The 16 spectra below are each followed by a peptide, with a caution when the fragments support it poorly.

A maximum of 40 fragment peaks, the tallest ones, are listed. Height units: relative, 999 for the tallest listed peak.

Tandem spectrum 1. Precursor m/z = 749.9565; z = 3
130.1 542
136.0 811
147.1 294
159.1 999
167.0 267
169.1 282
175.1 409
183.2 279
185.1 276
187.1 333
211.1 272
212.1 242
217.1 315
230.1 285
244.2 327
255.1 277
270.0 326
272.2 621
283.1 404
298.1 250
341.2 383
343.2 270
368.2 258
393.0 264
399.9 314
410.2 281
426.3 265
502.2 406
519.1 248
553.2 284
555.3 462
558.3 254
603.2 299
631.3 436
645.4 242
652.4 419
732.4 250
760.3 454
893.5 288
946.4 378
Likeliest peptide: not identified
Observed mass: 2246.848 Da

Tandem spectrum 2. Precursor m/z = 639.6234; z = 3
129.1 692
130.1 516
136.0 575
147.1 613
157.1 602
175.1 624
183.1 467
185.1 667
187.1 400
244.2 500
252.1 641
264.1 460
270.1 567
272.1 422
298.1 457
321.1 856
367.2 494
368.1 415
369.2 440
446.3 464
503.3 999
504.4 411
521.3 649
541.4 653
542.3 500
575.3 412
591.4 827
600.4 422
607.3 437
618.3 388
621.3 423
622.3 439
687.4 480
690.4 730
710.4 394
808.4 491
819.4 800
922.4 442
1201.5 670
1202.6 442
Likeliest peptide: ISS[+79.9663]PPGPPGDLEDEEGLK, moderate; or IS[+79.9663]SPPGPPGDLEDEEGLK, very low
These differ only in where the modification sits.
Observed mass: 1915.848 Da
Peak labels for the leading candidate: [(147.1, "y1 +K"), (446.3, "y4 +EGL"), (575.3, "y5 +E"), (690.4, "y6 +D"), (819.4, "y7 +E"), (1201.5, "y11"), (129.1, "y1-H2O"), (183.1, "b2-H2O"), (521.3, "b6-H3PO4"), (618.3, "b7-H3PO4"), (687.4, "b14-H3PO4 2+"), (607.3, "p-H3PO4 3+"), (1202.6, "y11 isotope")]

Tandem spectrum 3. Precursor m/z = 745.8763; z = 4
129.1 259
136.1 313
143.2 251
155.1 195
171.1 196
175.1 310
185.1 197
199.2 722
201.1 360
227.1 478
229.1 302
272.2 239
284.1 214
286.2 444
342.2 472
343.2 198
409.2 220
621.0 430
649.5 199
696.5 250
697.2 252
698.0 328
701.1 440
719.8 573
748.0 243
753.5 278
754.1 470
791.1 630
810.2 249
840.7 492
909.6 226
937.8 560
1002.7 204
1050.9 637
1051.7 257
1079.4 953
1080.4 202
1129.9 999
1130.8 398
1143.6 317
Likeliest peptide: no peptide assigned
Observed mass: 2979.476 Da

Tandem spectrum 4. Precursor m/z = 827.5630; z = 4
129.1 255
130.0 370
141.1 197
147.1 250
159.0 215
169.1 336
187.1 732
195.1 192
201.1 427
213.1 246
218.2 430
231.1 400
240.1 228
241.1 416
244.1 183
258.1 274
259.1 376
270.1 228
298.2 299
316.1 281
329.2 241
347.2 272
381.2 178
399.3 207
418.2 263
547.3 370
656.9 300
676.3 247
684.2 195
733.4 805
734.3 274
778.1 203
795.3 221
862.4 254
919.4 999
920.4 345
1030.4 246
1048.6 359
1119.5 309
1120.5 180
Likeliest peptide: not identified
Observed mass: 3306.223 Da

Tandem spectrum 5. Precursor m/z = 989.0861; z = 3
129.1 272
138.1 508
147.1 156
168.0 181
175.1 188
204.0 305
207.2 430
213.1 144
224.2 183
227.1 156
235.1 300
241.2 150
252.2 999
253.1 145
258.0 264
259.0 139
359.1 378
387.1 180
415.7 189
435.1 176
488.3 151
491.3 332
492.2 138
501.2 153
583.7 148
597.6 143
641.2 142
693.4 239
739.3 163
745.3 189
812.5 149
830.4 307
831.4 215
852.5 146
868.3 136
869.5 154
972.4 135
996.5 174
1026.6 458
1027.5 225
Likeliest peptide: unidentified
Observed mass: 2964.236 Da

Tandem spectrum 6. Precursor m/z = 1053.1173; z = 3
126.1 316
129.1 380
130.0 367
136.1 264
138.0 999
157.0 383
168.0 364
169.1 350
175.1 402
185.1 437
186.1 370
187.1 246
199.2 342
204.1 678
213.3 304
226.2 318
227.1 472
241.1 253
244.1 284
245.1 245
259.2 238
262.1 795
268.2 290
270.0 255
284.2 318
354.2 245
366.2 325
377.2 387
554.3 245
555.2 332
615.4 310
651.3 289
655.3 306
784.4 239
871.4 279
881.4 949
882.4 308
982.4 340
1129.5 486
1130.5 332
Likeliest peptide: unknown
Observed mass: 3156.330 Da

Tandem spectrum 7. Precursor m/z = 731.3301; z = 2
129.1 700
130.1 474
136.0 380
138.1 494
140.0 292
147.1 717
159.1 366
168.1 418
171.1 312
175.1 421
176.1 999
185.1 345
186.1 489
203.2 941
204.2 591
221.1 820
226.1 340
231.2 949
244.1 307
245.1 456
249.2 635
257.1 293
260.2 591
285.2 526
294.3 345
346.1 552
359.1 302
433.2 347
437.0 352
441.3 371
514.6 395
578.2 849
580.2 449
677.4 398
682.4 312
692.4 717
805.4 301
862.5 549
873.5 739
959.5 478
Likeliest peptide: FTSS[+79.9663]PGLSTEDLK, moderate; or FTS[+79.9663]SPGLSTEDLK, very low
These differ only in where the modification sits.
Observed mass: 1460.646 Da
Peak labels for the leading candidate: [(147.1, "y1 +K"), (260.2, "y2 +L"), (692.4, "y6"), (805.4, "y7 +L"), (862.5, "y8 +G"), (959.5, "y9 +P"), (249.2, "b2 +FT"), (129.1, "y1-H2O"), (221.1, "a2"), (682.4, "p-H3PO4 2+")]

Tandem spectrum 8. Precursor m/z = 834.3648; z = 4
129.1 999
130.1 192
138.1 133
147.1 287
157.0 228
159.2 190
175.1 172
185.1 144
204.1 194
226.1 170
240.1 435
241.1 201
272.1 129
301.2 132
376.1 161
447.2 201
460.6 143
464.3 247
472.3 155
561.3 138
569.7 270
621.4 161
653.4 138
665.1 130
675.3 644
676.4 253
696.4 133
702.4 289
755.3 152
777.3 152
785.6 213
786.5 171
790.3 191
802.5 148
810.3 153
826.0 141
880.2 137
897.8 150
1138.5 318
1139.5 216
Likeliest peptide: unassigned
Observed mass: 3333.430 Da

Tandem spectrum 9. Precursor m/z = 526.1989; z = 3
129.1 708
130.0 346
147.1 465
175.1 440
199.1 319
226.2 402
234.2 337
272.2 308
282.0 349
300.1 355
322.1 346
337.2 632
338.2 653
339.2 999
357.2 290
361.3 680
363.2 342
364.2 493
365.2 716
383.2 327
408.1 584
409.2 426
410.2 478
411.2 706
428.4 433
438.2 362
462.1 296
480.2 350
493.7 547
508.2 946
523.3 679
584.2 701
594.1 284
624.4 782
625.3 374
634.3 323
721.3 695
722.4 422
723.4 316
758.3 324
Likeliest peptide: SSS[+79.9663]HDFDPTDSSSK, low; or SS[+79.9663]SHDFDPTDSSSK, very low; or S[+79.9663]SSHDFDPTDSSSK, very low
These differ only in where the modification sits.
Observed mass: 1575.575 Da
Peak labels for the leading candidate: [(147.1, "y1 +K"), (234.2, "y2 +S"), (408.1, "y4 +SS"), (523.3, "y5 +D"), (624.4, "y6 +T"), (721.3, "y7 +P"), (361.3, "y7 2+"), (175.1, "b2 +SS"), (594.1, "b5 +S[+79.9663]HD"), (129.1, "y1-H2O"), (322.1, "b6-H3PO4 2+"), (462.1, "b4-NH3 or y12-H2O 3+"), (493.7, "p-H3PO4 3+"), (625.3, "y6 isotope"), (722.4, "y7 isotope")]

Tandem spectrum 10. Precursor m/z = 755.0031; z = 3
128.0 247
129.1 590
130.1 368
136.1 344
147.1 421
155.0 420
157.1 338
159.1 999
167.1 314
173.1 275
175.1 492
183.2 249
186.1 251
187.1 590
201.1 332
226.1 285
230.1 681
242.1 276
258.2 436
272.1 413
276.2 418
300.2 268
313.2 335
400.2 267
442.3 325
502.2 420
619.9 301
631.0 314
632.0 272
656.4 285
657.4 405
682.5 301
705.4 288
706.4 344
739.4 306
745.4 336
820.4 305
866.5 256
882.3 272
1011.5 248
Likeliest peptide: SVSPGVTQAVVEEHCAS[+79.9663]PEEK, very high
Modified residues: phosphorylation on S17
Observed mass: 2261.987 Da
Peak labels: [(147.1, "y1 +K"), (276.2, "y2 +E"), (502.2, "y4 +PE"), (619.9, "y10 2+"), (187.1, "b2 +SV"), (186.1, "b4 2+ +SP"), (129.1, "y1-H2O"), (882.3, "y8-H3PO4"), (1011.5, "y9-H3PO4"), (705.4, "y13-H3PO4 2+"), (159.1, "a2"), (400.2, "a5"), (745.4, "y7-H3PO4 or y13-H2O 2+")]

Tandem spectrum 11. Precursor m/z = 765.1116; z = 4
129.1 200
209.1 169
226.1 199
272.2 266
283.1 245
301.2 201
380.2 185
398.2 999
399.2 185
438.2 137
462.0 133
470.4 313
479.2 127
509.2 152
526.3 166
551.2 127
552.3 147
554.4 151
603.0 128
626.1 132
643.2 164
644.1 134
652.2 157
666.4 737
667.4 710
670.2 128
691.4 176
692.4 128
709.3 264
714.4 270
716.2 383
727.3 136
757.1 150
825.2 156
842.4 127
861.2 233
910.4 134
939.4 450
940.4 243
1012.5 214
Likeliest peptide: no peptide assigned
Observed mass: 3056.417 Da

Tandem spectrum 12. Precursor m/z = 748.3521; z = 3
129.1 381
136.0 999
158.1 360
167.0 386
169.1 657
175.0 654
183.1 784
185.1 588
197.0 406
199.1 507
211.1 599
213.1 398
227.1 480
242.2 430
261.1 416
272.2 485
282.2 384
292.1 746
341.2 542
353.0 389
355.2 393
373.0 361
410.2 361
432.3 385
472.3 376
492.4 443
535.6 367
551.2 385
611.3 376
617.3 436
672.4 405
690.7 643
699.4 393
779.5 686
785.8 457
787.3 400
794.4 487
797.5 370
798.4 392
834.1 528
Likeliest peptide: unknown
Observed mass: 2242.034 Da

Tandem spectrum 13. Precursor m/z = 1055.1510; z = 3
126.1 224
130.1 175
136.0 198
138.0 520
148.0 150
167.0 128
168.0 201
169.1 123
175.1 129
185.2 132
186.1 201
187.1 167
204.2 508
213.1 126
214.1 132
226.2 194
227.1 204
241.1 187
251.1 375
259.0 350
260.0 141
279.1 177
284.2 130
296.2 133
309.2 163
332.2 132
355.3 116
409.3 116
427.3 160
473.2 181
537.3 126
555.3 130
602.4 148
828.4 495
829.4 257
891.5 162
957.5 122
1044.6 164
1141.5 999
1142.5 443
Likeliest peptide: no peptide assigned
Observed mass: 3162.431 Da

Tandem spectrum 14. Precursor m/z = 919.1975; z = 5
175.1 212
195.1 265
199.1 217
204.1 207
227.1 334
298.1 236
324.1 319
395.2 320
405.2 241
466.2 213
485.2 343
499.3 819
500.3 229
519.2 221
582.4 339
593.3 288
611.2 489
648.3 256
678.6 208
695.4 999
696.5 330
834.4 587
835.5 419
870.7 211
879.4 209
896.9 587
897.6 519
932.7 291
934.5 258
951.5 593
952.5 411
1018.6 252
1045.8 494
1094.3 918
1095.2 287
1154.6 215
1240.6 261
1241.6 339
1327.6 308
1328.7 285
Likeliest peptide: not identified
Observed mass: 4590.951 Da

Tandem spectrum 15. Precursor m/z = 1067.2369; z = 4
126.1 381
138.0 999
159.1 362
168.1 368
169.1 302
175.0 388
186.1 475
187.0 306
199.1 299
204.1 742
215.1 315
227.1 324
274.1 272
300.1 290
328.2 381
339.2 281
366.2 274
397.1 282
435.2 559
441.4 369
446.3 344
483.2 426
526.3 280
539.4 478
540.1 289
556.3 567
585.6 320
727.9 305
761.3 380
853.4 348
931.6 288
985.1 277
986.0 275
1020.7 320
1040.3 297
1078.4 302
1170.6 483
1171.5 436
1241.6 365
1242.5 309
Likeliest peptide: unassigned
Observed mass: 4264.918 Da

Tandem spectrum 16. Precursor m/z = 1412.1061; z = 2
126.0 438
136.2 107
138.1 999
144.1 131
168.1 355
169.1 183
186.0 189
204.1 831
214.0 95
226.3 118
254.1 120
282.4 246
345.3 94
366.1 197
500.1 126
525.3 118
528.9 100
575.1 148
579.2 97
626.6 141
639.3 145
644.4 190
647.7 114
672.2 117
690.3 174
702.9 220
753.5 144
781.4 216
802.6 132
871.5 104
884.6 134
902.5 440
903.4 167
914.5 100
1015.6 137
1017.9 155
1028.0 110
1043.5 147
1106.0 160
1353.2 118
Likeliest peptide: no peptide assigned
Observed mass: 2822.198 Da

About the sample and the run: The sample derives from Mus musculus. Spectra were acquired on Orbitrap Fusion Lumos. MS2 resolution: low (0.5 m/z tolerance).